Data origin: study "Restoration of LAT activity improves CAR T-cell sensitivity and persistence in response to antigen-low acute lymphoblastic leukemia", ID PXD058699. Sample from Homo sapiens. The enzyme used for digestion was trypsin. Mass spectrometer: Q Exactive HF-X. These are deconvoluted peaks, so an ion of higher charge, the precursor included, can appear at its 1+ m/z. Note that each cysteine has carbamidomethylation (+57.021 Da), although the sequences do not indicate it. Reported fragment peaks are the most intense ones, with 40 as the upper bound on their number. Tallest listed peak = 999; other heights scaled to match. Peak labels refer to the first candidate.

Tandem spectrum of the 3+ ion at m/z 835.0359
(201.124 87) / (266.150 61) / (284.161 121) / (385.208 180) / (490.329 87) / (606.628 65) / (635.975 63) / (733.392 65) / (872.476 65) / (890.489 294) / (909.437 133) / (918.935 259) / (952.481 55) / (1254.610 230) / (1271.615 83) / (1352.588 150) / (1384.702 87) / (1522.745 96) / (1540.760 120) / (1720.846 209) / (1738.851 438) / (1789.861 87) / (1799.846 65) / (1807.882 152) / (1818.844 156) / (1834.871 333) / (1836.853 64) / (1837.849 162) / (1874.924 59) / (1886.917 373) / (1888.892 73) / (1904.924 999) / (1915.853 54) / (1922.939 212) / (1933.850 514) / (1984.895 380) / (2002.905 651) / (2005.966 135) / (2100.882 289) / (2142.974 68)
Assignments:
201.124,b_2
284.161,b_3-H2O
385.208,b_4-H2O
490.329,y_3
872.476,y_7-H2O
890.489,y_7
1271.615,y_10
1384.702,y_11
1540.760,y_13-H3PO4
1738.851,y_15-H3PO4
2002.905,y_17-H3PO4
2100.882,y_17
Candidate sequences:
1. LSTTPS[Phospho]PTS[Phospho]SLHEDGVEDFR[Label:13C(6)]R[Label:13C(6)]	very low
2. LSTTPS[Phospho]PTSS[Phospho]LHEDGVEDFR[Label:13C(6)]R[Label:13C(6)]	very low
3. LSTTPS[Phospho]PT[Phospho]SSLHEDGVEDFR[Label:13C(6)]R[Label:13C(6)]	very low
Localization is not certain.
Neutral mass: 2502.086 Da